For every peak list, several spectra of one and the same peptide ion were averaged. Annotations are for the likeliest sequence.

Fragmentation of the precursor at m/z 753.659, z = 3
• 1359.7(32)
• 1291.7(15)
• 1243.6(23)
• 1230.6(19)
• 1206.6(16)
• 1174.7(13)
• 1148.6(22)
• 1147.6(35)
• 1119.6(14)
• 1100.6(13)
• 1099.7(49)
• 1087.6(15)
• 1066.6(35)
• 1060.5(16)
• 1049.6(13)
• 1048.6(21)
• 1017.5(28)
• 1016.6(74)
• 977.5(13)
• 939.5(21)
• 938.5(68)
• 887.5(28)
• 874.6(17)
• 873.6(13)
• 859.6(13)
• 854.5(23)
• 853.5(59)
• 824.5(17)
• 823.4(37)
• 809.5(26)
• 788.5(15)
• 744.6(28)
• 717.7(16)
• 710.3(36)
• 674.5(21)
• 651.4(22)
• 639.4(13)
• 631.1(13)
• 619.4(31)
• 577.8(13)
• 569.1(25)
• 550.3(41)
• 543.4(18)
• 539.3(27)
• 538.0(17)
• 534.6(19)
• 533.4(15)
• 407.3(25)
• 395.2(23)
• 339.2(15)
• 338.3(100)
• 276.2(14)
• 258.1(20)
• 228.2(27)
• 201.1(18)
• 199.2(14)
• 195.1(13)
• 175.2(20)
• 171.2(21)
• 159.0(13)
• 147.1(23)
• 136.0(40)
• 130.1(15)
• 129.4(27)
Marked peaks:
136.0 imm Y
175.2 y1
195.1 b2
338.3 y2
539.3 b5
543.4 b10^2+
550.3 y4
577.8 b11-H2O^2+
651.4 y5
710.3 b7
823.4 b8
824.5 b8 isotope
853.5 y7
854.5 y7 isotope
938.5 b9
939.5 b9 isotope
1016.6 y8
1017.5 y8 isotope
1087.6 y9
1174.7 y10
1243.6 b12
Peptide: HGESQGNLDM(+15.99)SAYTTTPDYR
Confidence in the match: secure
Modified residues: oxidation on M10
Elemental formula: C93H139N27O37S
Explained intensity: 45%
Stretches of unproven order: H1-G2, E3-Q5, G6-N7, P17-D18

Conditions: Organism of origin: Zea mays. Fragmentation: HCD. Fragment masses are of low resolution, good to about 0.5 m/z.